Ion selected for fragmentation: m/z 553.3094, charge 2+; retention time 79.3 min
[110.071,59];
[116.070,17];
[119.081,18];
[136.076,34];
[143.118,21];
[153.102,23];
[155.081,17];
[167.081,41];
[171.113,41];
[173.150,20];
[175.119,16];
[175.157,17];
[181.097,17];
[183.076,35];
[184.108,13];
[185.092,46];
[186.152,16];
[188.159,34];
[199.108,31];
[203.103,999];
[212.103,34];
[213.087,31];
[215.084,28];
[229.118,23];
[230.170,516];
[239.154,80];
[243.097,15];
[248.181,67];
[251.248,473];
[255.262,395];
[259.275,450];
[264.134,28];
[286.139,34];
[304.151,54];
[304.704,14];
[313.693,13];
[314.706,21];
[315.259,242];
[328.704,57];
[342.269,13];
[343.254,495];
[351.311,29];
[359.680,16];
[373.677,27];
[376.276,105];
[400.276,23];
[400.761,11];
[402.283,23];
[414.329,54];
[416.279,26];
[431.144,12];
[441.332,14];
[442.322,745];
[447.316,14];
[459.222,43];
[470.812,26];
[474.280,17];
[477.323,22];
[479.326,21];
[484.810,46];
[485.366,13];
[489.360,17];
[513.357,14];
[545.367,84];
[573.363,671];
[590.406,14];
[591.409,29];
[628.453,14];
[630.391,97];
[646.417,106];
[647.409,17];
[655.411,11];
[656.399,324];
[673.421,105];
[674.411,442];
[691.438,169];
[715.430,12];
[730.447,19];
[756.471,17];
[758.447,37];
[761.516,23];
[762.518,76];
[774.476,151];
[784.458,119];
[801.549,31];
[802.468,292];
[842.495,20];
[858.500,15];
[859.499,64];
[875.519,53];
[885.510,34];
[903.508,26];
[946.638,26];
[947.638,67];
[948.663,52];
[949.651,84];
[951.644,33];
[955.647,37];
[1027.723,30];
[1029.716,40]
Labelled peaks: y2 +PS = 203.10, y3 +T = 304.15, b1 +[TMT6plex]-I = 343.25, b2 +V = 442.32, b3 +M = 573.36, b4 +T = 674.41, b5 +Q = 802.47, y2-18 = 185.09, y3-18 = 286.14, b4-18 = 656.40, b5-18 = 784.46, b6-18 = 885.51, a1 = 315.26, a2 = 414.33, a3 = 545.37, a4 = 646.42, a5 = 774.48, internal TP-28 = 171.11, internal TP-18 = 181.10, internal TP = 199.11, cleaved tag = 230.17
Peptide call: [TMT6plex]-IVMTQTPS
Posterior probability: 0.70
Runners-up: [TMT6plex]-LVMTQTPS (0.25)
Measured neutral mass: 1104.604 Da

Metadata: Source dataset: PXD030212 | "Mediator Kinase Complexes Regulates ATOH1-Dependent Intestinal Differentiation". Species sampled: Mus musculus. Experimental condition: material: small intestinal organoids. Enzymatic digestion was performed using trypsin. The instrument used was Orbitrap Exploris 480.